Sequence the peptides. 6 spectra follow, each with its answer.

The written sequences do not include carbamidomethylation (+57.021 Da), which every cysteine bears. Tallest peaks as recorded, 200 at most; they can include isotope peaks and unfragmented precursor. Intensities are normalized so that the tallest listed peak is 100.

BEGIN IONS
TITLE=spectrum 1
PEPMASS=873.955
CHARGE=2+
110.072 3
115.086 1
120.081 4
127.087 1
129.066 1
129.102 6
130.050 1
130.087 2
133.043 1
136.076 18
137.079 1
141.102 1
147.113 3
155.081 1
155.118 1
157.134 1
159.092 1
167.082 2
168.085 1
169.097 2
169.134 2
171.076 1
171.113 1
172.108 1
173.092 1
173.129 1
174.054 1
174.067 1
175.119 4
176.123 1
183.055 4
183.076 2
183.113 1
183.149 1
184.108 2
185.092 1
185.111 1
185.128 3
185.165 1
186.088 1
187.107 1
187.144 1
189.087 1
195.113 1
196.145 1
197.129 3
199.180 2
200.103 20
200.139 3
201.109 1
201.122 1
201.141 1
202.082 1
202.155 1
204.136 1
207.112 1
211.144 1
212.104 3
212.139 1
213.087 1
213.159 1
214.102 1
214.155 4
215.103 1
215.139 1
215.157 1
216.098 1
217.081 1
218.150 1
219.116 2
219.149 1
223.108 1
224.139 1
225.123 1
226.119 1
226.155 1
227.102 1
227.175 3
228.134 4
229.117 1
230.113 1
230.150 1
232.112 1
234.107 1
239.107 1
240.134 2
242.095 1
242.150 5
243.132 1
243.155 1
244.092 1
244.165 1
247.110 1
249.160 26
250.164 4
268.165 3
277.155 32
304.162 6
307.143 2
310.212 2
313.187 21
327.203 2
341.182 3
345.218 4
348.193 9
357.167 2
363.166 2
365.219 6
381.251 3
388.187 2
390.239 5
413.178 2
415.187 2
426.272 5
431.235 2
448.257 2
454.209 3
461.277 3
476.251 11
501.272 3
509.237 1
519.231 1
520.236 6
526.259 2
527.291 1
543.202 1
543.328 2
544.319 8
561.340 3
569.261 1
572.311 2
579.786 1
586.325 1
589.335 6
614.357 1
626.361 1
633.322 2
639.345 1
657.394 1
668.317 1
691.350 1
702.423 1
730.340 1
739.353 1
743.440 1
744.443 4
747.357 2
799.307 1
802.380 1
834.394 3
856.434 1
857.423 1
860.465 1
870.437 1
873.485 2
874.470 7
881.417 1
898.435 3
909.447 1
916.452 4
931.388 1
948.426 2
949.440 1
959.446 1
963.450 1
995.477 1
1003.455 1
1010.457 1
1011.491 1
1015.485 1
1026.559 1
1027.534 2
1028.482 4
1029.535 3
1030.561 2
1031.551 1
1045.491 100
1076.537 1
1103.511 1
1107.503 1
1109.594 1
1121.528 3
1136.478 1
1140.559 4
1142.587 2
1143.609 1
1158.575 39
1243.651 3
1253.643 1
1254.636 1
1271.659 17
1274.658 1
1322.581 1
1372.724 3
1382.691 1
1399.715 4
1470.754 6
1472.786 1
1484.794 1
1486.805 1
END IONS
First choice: YLAQILPNSNISERE
How sure: 99%
Lower-ranked matches: nothing close
Theoretical neutral mass: 1745.8948 Da
Explained intensity: 66%
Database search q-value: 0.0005
Annotation:
mz,ion
304.162,y2
520.236,y4
633.322,y5
747.357,y6
834.394,y7
1045.491,y9
1158.575,y10
579.786,y10(2+)
1271.659,y11
1399.715,y12
1470.754,y13
277.155,b2
348.193,b3
476.251,b4
589.335,b5
702.423,b6
130.050,y1-H2O
730.340,y6-NH3
1140.559,y10-H2O
1253.643,y11-H2O
1254.636,y11-NH3
1382.691,y12-NH3
572.311,b5-NH3
249.160,a2
448.257,a4
561.340,a5
157.134,internal-LA-CO
172.108,internal-AQ-CO
173.129,internal-IS-CO
183.113,internal-IS-H2O
183.149,internal-LP-CO
184.108,internal-PN-CO
185.128,internal-LA
189.087,internal-SE-CO
199.180,internal-IL-CO
200.103,internal-AQ
200.139,internal-NI-CO
201.122,internal-IS
202.082,internal-NS
211.144,internal-LP
212.104,internal-PN
214.155,internal-QI-CO
217.081,internal-SE
227.175,internal-IL
228.134,internal-NI
242.150,internal-QI
313.187,internal-LAQ
413.178,internal-PNSN
426.272,internal-LAQI
526.259,internal-PNSNI
136.076,Imm-Y
137.079,Imm-Y+i
185.111,internal-PN-CO+i
201.109,internal-AQ+i
201.141,internal-NI-CO+i
215.157,internal-QI-CO+i
243.155,internal-QI+i
250.164,a2+i

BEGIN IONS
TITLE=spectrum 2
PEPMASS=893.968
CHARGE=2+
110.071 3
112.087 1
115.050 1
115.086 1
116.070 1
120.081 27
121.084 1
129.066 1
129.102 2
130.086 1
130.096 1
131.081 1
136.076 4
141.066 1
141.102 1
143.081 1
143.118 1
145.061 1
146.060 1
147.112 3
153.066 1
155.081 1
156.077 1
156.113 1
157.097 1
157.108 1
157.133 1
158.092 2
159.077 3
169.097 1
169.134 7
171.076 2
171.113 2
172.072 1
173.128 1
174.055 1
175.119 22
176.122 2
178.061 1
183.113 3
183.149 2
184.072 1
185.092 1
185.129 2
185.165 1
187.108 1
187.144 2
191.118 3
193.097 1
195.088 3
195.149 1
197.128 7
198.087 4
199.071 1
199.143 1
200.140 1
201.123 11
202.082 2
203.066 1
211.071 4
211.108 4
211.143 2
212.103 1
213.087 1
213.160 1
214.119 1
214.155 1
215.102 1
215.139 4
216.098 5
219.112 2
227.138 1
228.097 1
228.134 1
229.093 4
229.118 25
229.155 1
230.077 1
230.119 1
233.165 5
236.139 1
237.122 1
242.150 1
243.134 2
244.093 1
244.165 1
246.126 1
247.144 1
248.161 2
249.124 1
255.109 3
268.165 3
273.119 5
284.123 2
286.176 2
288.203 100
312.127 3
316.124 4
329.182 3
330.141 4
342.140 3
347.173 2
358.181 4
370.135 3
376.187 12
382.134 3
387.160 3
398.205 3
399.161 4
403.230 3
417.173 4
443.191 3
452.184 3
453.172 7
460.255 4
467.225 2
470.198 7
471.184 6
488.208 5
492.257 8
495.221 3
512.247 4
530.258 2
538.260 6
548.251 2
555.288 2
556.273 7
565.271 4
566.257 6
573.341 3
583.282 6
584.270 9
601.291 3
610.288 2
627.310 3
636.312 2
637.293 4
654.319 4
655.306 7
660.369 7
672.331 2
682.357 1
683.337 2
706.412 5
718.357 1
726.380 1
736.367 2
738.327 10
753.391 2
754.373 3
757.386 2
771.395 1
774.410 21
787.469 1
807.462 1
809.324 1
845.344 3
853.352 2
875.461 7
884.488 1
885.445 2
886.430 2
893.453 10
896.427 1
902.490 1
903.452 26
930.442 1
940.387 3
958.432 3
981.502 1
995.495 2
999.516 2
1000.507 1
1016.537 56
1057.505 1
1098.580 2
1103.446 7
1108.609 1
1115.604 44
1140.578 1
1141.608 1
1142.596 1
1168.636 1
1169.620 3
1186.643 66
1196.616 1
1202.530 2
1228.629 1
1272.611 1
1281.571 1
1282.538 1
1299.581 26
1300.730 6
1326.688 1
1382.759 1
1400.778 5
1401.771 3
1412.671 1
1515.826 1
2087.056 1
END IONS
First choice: ASGGNTLAVLENSLGDIR
How sure: 99%
Lower-ranked matches: nothing close
Theoretical neutral mass: 1785.9221 Da
Explained intensity: 63%
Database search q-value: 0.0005
Annotation:
mz,ion
175.119,y1
288.203,y2
403.230,y3
460.255,y4
573.341,y5
660.369,y6
774.410,y7
903.452,y8
1016.537,y9
1115.604,y10
1186.643,y11
1400.778,y13
159.077,b2
216.098,b3
273.119,b4
387.160,b5
488.208,b6
601.291,b7
672.331,b8
771.395,b9
884.488,b10
157.108,y1-H2O
158.092,y1-NH3
757.386,y7-NH3
886.430,y8-NH3
999.516,y9-NH3
1098.580,y10-NH3
1168.636,y11-H2O
1169.620,y11-NH3
1382.759,y13-H2O
141.066,b2-H2O
198.087,b3-H2O
255.109,b4-H2O
370.135,b5-NH3
470.198,b6-H2O
471.184,b6-NH3
583.282,b7-H2O
584.270,b7-NH3
654.319,b8-H2O
655.306,b8-NH3
753.391,b9-H2O
754.373,b9-NH3
131.081,a2
115.050,internal-GG
143.118,internal-AV-CO
145.061,internal-SG
157.133,internal-LA-CO
171.113,internal-AV
172.072,internal-GN
173.128,internal-SL-CO
183.113,internal-SL-H2O
184.072,internal-NS-H2O
185.129,internal-LA
185.165,internal-VL-CO
187.144,internal-TL-CO
197.128,internal-TL-H2O
201.123,internal-SL
202.082,internal-NS
213.160,internal-VL
215.139,internal-TL
229.093,internal-GGN
229.118,internal-DI
243.134,internal-LE
244.093,internal-EN
268.165,internal-TLA-H2O
286.176,internal-TLA
316.124,internal-SGGN
329.182,internal-NTL
330.141,internal-GGNT
112.087,Imm-R-NH3
176.122,y1+i
230.119,internal-DI+i
1401.771,y13+i

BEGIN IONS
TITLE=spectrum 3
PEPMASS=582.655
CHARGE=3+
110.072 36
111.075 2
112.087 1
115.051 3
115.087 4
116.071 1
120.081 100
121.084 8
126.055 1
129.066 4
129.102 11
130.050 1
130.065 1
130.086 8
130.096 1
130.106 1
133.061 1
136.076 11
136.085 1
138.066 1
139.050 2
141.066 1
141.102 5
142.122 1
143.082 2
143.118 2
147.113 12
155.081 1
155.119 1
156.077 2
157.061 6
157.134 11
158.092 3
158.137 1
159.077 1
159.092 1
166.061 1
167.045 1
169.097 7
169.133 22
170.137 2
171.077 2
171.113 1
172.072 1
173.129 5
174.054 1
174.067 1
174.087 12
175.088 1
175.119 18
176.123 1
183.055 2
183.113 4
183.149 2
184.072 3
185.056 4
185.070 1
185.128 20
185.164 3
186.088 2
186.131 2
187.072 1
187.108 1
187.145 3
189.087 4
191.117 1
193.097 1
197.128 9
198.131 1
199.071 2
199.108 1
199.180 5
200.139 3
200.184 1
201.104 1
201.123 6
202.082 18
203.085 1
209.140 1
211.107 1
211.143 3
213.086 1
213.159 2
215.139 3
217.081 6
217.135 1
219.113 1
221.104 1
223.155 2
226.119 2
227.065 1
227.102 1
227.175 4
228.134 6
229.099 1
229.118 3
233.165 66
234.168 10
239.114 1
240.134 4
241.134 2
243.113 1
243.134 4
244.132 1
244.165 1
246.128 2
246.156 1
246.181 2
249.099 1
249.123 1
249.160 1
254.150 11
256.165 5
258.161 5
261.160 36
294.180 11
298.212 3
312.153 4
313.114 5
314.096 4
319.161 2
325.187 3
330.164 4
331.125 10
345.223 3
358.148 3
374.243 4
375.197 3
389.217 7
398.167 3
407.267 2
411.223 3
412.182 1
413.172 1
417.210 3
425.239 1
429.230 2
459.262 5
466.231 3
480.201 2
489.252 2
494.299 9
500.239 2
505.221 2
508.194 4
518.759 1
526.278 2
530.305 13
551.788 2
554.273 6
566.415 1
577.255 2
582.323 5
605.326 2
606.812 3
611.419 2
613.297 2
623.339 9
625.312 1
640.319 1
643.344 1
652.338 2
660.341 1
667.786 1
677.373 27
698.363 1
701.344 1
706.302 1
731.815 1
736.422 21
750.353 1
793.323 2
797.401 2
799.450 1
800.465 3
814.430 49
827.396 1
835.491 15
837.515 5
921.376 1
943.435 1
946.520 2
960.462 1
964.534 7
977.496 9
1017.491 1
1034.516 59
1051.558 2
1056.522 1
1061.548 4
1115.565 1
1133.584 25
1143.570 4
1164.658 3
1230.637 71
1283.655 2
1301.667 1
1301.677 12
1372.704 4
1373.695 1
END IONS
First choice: FLLAAPVGYHFANGIR
How sure: 99%
Lower-ranked matches: nothing close
Theoretical neutral mass: 1744.9413 Da
Explained intensity: 65%
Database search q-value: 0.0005
Annotation:
mz,ion
175.119,y1
345.223,y3
459.262,y4
530.305,y5
677.373,y6
814.430,y7
977.496,y8
489.252,y8(2+)
1034.516,y9
1133.584,y10
1230.637,y11
1301.677,y12
1372.704,y13
261.160,b2
374.243,b3
158.092,y1-NH3
660.341,y6-NH3
797.401,y7-NH3
960.462,y8-NH3
1017.491,y9-NH3
233.165,a2
115.087,internal-AA-CO
141.102,internal-AP-CO
143.082,internal-AA
143.118,internal-GI-CO
157.134,internal-LA-CO
169.097,internal-AP
169.133,internal-PV-CO
171.113,internal-GI
172.072,internal-NG
185.128,internal-LA
186.088,internal-AN
191.117,internal-FA-CO
197.128,internal-PV
199.180,internal-LL-CO
219.113,internal-FA
227.175,internal-LL
240.134,internal-AAP
254.150,internal-PVG
256.165,internal-LAA
298.212,internal-LLA
325.187,internal-APVG
358.148,internal-GYH
417.210,internal-PVGY
505.221,internal-GYHF
554.273,internal-PVGYH
701.344,internal-PVGYHF
110.072,Imm-H
112.087,Imm-R-NH3
120.081,Imm-F
136.076,Imm-Y
111.075,Imm-H+i
121.084,Imm-F+i
158.137,internal-LA-CO+i
170.137,internal-PV-CO+i
176.123,y1+i
186.131,internal-LA+i
198.131,internal-PV+i
200.184,internal-LL-CO+i
234.168,a2+i

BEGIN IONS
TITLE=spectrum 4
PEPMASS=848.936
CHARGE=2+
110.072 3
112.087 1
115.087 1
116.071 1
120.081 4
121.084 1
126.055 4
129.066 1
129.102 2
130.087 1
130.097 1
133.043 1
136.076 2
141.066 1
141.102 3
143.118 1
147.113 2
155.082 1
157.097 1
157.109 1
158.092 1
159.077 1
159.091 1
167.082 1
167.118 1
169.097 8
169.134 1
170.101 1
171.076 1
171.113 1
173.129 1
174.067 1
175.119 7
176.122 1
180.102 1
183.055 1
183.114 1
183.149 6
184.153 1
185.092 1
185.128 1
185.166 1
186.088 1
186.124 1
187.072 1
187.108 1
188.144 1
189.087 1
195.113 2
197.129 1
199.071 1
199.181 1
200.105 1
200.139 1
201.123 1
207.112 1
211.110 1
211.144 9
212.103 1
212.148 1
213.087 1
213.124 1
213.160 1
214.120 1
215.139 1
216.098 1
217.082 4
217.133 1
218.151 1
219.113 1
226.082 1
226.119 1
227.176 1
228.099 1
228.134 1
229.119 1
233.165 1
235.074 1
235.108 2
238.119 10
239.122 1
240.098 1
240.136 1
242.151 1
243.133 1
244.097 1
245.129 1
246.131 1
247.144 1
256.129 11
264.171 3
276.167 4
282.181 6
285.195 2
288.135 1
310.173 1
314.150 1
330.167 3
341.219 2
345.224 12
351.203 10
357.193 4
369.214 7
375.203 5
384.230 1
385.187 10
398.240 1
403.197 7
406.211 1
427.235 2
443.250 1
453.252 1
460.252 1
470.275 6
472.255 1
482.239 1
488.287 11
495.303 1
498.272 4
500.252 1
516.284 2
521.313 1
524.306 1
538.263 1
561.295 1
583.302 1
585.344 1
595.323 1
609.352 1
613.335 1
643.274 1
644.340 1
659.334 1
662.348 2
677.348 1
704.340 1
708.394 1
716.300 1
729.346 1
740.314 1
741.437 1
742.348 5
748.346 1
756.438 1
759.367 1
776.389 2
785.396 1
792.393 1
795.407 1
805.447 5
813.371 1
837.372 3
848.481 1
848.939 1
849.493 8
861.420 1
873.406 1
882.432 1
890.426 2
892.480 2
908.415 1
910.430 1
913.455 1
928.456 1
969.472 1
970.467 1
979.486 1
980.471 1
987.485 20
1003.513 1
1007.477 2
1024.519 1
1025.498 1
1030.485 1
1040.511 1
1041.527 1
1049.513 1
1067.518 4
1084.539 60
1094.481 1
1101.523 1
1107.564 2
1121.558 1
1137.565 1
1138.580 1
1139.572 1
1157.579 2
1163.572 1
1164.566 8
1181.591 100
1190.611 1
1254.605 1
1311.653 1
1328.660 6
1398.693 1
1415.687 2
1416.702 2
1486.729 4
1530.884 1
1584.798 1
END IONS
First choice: LPASFPPPNNTTDAVR
How sure: 99%
Lower-ranked matches: nothing close
Theoretical neutral mass: 1695.8580 Da
Explained intensity: 73%
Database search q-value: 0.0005
Annotation:
mz,ion
175.119,y1
345.224,y3
460.252,y4
561.295,y5
662.348,y6
776.389,y7
890.426,y8
987.485,y9
1084.539,y10
1181.591,y11
1328.660,y12
1415.687,y13
1486.729,y14
792.393,y15(2+)
211.144,b2
282.181,b3
369.214,b4
516.284,b5
613.335,b6
157.109,y1-H2O
158.092,y1-NH3
644.340,y6-H2O
759.367,y7-NH3
873.406,y8-NH3
969.472,y9-H2O
1067.518,y10-NH3
1163.572,y11-H2O
1164.566,y11-NH3
264.171,b3-H2O
351.203,b4-H2O
498.272,b5-H2O
595.323,b6-H2O
183.149,a2
341.219,a4
488.287,a5
848.939,parent(2+)
141.066,internal-AS-H2O
141.102,internal-PA-CO
143.118,internal-AV-CO
159.077,internal-AS
167.118,internal-PP-CO
169.097,internal-PA
171.113,internal-AV
187.072,internal-DA
189.087,internal-TD-CO
195.113,internal-PP
199.071,internal-TD-H2O
207.112,internal-SF-CO
212.103,internal-PN
216.098,internal-NT
217.082,internal-TD
217.133,internal-FP-CO
235.108,internal-SF
238.119,internal-PAS-H2O
245.129,internal-FP
256.129,internal-PAS
403.197,internal-PASF
406.211,internal-PPPN
500.252,internal-PASFP
112.087,Imm-R-NH3
120.081,Imm-F
121.084,Imm-F+i
170.101,internal-PA+i
176.122,y1+i
184.153,a2+i
212.148,b2+i
239.122,internal-PAS-H2O+i
246.131,internal-FP+i
970.467,y9-H2O+i
1416.702,y13+i

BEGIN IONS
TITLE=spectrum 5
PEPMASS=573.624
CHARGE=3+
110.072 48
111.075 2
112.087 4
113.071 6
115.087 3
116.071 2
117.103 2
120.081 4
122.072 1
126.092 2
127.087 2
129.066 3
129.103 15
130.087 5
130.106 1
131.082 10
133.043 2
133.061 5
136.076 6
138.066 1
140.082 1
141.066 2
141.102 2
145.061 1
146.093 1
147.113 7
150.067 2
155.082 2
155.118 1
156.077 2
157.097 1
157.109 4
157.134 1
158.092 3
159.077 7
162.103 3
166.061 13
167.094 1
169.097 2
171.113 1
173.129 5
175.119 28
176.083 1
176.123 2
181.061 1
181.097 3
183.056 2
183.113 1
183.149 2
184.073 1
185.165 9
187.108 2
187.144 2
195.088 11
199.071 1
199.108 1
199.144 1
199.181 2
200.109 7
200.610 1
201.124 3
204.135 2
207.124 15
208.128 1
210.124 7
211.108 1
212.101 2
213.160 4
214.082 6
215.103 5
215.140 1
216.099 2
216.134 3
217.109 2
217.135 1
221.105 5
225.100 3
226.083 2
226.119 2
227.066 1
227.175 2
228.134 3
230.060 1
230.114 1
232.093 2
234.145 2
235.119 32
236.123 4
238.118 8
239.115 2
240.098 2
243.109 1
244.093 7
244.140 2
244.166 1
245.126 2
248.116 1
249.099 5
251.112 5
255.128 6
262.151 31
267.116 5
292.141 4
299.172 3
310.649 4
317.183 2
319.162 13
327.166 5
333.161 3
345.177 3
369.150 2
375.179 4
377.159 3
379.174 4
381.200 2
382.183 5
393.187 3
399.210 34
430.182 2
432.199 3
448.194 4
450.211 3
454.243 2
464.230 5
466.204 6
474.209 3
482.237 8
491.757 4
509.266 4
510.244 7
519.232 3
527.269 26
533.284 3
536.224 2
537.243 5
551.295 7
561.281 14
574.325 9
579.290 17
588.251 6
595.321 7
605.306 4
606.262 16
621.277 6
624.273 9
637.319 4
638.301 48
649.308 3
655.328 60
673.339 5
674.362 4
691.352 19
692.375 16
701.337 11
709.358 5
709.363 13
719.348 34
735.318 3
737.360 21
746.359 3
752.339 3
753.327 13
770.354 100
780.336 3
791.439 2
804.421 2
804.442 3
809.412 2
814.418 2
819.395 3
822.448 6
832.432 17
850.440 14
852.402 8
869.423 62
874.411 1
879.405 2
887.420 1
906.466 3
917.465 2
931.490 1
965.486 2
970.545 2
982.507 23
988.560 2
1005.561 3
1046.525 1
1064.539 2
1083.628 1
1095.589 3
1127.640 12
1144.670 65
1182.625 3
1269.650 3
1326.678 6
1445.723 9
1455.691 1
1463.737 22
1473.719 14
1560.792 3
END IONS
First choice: GTPHGSSILVDQQHSR
How sure: 99%
Lower-ranked matches: nothing close
Theoretical neutral mass: 1717.8496 Da
Explained intensity: 66%
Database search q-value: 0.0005
Annotation:
mz,ion
175.119,y1
262.151,y2
399.210,y3
200.109,y3(2+)
527.269,y4
655.328,y5
770.354,y6
869.423,y7
982.507,y8
491.757,y8(2+)
1095.589,y9
1182.625,y10
1269.650,y11
1326.678,y12
1463.737,y13
1560.792,y14
159.077,b2
393.187,b4
450.211,b5
537.243,b6
624.273,b7
737.360,b8
850.440,b9
1064.539,b11
157.109,y1-H2O
158.092,y1-NH3
244.140,y2-H2O
245.126,y2-NH3
381.200,y3-H2O
382.183,y3-NH3
510.244,y4-NH3
637.319,y5-H2O
638.301,y5-NH3
319.162,y5-H2O(2+)
752.339,y6-H2O
753.327,y6-NH3
852.402,y7-NH3
965.486,y8-NH3
1445.723,y13-H2O
141.066,b2-H2O
238.118,b3-H2O
375.179,b4-H2O
432.199,b5-H2O
519.232,b6-H2O
606.262,b7-H2O
719.348,b8-H2O
832.432,b9-H2O
1046.525,b11-H2O
131.082,a2
228.134,a3
709.363,a8
822.448,a9
145.061,internal-GS
167.094,internal-HG-CO
171.113,internal-TP-CO
173.129,internal-SI-CO
181.097,internal-TP-H2O
183.113,internal-SI-H2O
185.165,internal-LV-CO
187.108,internal-VD-CO
195.088,internal-HG
199.108,internal-TP
199.181,internal-IL-CO
201.124,internal-SI
207.124,internal-PH-CO
213.160,internal-LV
214.082,internal-GSS-H2O
215.103,internal-VD
216.099,internal-DQ-CO
225.100,internal-HS
227.175,internal-IL
232.093,internal-GSS
235.119,internal-PH
244.093,internal-DQ
292.141,internal-PHG
345.177,internal-GSSI
369.150,internal-HGSS
379.174,internal-PHGS
466.204,internal-PHGSS
579.290,internal-PHGSSI
110.072,Imm-H
112.087,Imm-R-NH3
111.075,Imm-H+i
176.123,y1+i
200.610,y3(2+)+i
208.128,internal-PH-CO+i
236.123,internal-PH+i

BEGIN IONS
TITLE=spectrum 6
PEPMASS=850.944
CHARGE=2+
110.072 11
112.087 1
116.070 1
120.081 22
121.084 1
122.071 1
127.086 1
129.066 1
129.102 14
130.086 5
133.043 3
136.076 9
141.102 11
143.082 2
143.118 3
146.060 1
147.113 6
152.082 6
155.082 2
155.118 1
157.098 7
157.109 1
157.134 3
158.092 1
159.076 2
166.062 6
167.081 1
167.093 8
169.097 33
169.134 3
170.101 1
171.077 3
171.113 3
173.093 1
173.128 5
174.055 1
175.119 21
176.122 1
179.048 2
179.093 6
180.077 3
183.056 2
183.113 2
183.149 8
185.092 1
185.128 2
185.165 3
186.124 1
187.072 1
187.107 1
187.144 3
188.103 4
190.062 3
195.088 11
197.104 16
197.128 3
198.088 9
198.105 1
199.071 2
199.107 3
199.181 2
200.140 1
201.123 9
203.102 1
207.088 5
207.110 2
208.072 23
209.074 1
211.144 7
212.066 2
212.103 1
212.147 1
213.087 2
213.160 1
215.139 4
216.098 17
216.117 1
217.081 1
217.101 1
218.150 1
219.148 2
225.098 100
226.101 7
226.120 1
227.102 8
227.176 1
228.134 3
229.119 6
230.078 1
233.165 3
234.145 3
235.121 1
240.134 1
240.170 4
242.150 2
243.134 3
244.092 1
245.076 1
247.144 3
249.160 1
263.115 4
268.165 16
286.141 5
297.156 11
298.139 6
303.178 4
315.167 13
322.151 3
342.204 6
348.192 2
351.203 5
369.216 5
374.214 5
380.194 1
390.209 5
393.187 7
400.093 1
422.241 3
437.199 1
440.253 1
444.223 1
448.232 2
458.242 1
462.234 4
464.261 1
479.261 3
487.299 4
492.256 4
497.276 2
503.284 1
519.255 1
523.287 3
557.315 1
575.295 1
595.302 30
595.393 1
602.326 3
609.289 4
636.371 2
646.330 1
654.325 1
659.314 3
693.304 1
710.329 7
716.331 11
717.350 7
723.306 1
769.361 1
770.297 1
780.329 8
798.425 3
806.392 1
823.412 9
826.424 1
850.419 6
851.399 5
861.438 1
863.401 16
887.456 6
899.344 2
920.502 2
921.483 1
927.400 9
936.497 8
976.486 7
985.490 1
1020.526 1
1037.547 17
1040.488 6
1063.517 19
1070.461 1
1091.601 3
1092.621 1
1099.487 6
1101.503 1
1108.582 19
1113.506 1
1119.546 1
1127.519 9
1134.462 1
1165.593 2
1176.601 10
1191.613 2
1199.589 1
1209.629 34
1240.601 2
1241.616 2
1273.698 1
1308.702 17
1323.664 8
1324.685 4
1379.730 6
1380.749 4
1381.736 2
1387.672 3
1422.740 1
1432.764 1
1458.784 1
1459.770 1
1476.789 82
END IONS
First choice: SHPAVTATLLDFLCR
How sure: 99%
Lower-ranked matches: nothing close
Theoretical neutral mass: 1699.8716 Da
Explained intensity: 52%
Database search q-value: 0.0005
Annotation:
mz,ion
175.119,y1
448.232,y3
595.302,y4
710.329,y5
823.412,y6
936.497,y7
1037.547,y8
1108.582,y9
1209.629,y10
1308.702,y11
1379.730,y12
1476.789,y13
225.098,b2
322.151,b3
393.187,b4
492.256,b5
157.109,y1-H2O
158.092,y1-NH3
693.304,y5-NH3
806.392,y6-NH3
1020.526,y8-NH3
1191.613,y10-H2O
1458.784,y13-H2O
1459.770,y13-NH3
798.425,y14-H2O(2+)
207.088,b2-H2O
575.295,b6-H2O
646.330,b7-H2O
197.104,a2
464.261,a5
141.102,internal-PA-CO
143.118,internal-AV-CO
155.082,internal-TA-H2O
169.097,internal-PA
171.113,internal-AV
173.093,internal-TA
173.128,internal-VT-CO
183.113,internal-VT-H2O
187.144,internal-TL-CO
197.128,internal-TL-H2O
199.181,internal-LL-CO
201.123,internal-VT
215.139,internal-TL
227.176,internal-LL
229.119,internal-LD
235.121,internal-HP
268.165,internal-PAV
342.204,internal-LLD
369.216,internal-PAVT
440.253,internal-PAVTA
110.072,Imm-H
112.087,Imm-R-NH3
120.081,Imm-F
133.043,Imm-C(cam)
121.084,Imm-F+i
170.101,internal-PA+i
176.122,y1+i
198.105,a2+i
226.101,b2+i

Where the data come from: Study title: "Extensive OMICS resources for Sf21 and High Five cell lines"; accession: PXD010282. The study's record names Spodoptera frugiperda and Trichoplusia ni. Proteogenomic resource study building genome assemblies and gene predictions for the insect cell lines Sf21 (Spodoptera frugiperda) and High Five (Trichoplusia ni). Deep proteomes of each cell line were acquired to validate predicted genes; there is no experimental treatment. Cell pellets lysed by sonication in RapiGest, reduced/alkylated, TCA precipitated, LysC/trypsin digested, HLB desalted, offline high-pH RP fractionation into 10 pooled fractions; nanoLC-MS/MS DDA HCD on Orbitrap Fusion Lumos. Proteolysis was carried out with trypsin. Note that fragments of known charge are reported as if singly charged.